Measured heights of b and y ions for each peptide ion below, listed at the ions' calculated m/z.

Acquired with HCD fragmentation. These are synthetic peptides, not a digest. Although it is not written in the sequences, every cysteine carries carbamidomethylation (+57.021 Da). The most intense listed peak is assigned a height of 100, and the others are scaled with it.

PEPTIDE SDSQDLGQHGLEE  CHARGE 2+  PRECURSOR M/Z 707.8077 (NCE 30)
148.060; 25 y_1
203.066; 69 b_2
277.103; 21 y_2
290.098; 23 b_3
418.157; 8 b_4
447.209; 5 y_4
513.218; 4 b_10^2
533.184; 27 b_5
584.267; 47 y_5
606.778; 7 y_11^2
634.281; 6 b_12^2
646.268; 9 b_6
769.348; 100 y_7
882.432; 52 y_8
997.458; 75 y_9
1025.428; 11 b_10
1125.517; 12 y_10
1138.512; 26 b_11
1212.549; 22 y_11
1267.555; 7 b_12

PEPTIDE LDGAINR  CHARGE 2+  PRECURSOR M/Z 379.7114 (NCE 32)
175.119; 9 y_1
229.118; 5 b_2
286.140; 3 b_3
289.162; 6 y_2
402.246; 11 y_3
473.283; 16 y_4
530.305; 100 y_5

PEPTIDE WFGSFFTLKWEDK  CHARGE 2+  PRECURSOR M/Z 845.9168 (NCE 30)
147.113; 18 y_1
262.140; 38 y_2
334.155; 28 b_2
391.182; 16 y_3
577.262; 40 y_4
607.316; 7 y_9^2
650.829; 6 b_10^2
679.343; 34 y_11^2
705.357; 27 y_5
752.877; 32 y_12^2
818.441; 12 y_6
919.488; 32 y_7
1066.557; 45 y_8
1114.572; 10 b_9
1213.625; 26 y_9
1300.657; 18 y_10
1357.679; 100 y_11
1504.747; 19 y_12

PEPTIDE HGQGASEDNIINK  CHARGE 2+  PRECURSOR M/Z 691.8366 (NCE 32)
147.113; 23 y_1
195.088; 63 b_2
261.156; 100 y_2
323.146; 16 b_3
374.240; 39 y_3
380.168; 8 b_4
391.657; 3 b_8^2
448.678; 11 b_9^2
451.205; 22 b_5
487.324; 5 y_4
505.220; 15 b_10^2
538.237; 9 b_6
601.367; 17 y_5
623.307; 2 y_12^2
667.279; 13 b_7
716.394; 6 y_6
782.306; 28 b_8
845.436; 5 y_7
896.349; 82 b_9
932.468; 10 y_8
1003.505; 6 y_9
1009.433; 89 b_10
1060.527; 24 y_10
1122.517; 38 b_11
1188.585; 13 y_11
1236.560; 9 b_12
1245.607; 27 y_12

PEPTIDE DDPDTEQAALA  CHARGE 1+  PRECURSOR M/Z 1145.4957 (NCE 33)
203.139; 6 y_2
231.061; 9 b_2
328.114; 50 b_3
544.189; 62 b_5
673.231; 60 b_6
801.290; 34 b_7
872.327; 100 b_8
943.364; 61 b_9

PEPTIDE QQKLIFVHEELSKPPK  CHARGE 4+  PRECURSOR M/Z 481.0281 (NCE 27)
147.113; 27 y_1
171.113; 18 y_3^2
244.166; 18 y_2
341.218; 82 y_3
355.529; 18 y_9^3
437.575; 18 y_11^3
464.261; 18 y_8^2
469.313; 9 y_4
532.790; 100 y_9^2
555.663; 18 y_14^3
556.345; 27 y_5
582.325; 55 y_10^2
592.333; 18 b_15^3
655.859; 82 y_11^2
712.401; 18 y_12^2
927.515; 9 y_8

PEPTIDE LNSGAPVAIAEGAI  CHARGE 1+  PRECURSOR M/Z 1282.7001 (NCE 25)
443.225; 12 b_5
540.278; 9 b_6
639.346; 31 b_7
644.361; 12 y_7
710.383; 45 b_8
823.467; 55 b_9
840.483; 100 y_9
894.504; 32 b_10
1023.547; 36 b_11
1080.568; 15 b_12
1151.605; 40 b_13

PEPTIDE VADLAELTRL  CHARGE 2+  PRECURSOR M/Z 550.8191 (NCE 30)
171.113; 38 b_2
286.140; 76 b_3
288.203; 5 y_2
351.711; 2 y_6^2
389.251; 14 y_3
399.224; 10 b_4
470.261; 4 b_5
485.272; 2 b_9^2
502.335; 23 y_4
599.304; 3 b_6
631.377; 59 y_5
702.414; 100 y_6
712.388; 3 b_7
815.499; 28 y_7
930.525; 74 y_8
1001.563; 26 y_9

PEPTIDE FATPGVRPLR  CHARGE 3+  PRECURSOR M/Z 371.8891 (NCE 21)
175.119; 1 y_1
219.113; 16 b_2
320.160; 3 b_3
349.227; 2 y_6^2
397.753; 46 y_7^2
448.277; 100 y_8^2
483.796; 81 y_9^2

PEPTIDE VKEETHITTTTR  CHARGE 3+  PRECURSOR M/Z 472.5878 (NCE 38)
175.119; 11 y_1
228.171; 3 b_2
276.167; 3 y_2
357.213; 1 b_3
362.685; 3 b_6^2
377.214; 7 y_3
415.230; 16 y_7^2
465.754; 8 y_8^2
478.262; 21 y_4
530.275; 3 y_9^2
579.310; 100 y_5
594.796; 11 y_10^2
658.844; 13 y_11^2
692.394; 55 y_6
724.362; 8 b_6
829.453; 17 y_7
930.500; 10 y_8
1059.543; 5 y_9
1188.585; 4 y_10

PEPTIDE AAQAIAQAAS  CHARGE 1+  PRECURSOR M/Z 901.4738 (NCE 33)
143.081; 6 b_2
271.140; 69 b_3
342.177; 100 b_4
376.183; 2 y_4
455.261; 25 b_5
526.298; 14 b_6
654.357; 4 b_7
725.394; 5 b_8

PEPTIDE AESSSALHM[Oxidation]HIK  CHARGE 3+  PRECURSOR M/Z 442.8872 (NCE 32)
147.113; 56 y_1
201.087; 98 b_2
260.197; 35 y_2
288.119; 5 b_3
341.179; 19 y_5^2
397.256; 33 y_3
397.721; 16 y_6^2
433.239; 21 y_7^2
476.755; 51 y_8^2
520.271; 40 y_9^2
544.291; 30 y_4
563.787; 100 y_10^2
628.309; 14 y_11^2
681.350; 58 y_5
794.434; 26 y_6
865.471; 16 y_7
952.503; 19 y_8